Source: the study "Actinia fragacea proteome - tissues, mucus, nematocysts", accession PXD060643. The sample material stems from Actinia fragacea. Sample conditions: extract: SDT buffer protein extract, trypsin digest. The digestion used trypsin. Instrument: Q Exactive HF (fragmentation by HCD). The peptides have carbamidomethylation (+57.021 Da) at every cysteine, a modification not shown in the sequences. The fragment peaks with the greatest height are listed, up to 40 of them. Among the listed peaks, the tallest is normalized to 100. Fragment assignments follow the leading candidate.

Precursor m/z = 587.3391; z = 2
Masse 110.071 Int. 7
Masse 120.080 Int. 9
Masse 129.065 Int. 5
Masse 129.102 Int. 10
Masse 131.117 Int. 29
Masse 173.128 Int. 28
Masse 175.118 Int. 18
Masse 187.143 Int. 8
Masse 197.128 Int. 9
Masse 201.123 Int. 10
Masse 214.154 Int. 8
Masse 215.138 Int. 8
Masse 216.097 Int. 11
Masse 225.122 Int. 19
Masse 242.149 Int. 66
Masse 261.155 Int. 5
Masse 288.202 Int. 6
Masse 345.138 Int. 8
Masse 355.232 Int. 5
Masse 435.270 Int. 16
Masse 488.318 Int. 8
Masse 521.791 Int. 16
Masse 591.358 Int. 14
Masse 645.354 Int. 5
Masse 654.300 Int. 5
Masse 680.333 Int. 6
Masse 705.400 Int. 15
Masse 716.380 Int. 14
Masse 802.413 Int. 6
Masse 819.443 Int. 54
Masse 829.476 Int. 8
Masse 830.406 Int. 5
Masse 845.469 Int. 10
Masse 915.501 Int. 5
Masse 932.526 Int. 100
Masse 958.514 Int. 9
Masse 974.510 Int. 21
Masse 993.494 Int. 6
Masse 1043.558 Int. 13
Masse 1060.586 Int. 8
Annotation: 175.118 is y1+, 288.202 is y2+, 435.270 is y3+, 591.358 is y5+, 705.400 is y6+, 819.443 is y7+, 932.526 is y8+, 1060.586 is y9+, 242.149 is b2+, 355.232 is b3+, 802.413 is y7-NH3+, 915.501 is y8-NH3+, 1043.558 is y9-NH3+, 225.122 is b2-NH3+, 214.154 is a2+, 120.080 is imm F
Sequence: IQINNGVFIR (confidence 0.99)
Explained intensity: 59% | Backbone bonds with an ion: 8 of 9 | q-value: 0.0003 | Protein match: Large ribosomal subunit protein uL30 (LOC116297251, A0A6P8I9H4) | Protein positions: 112-121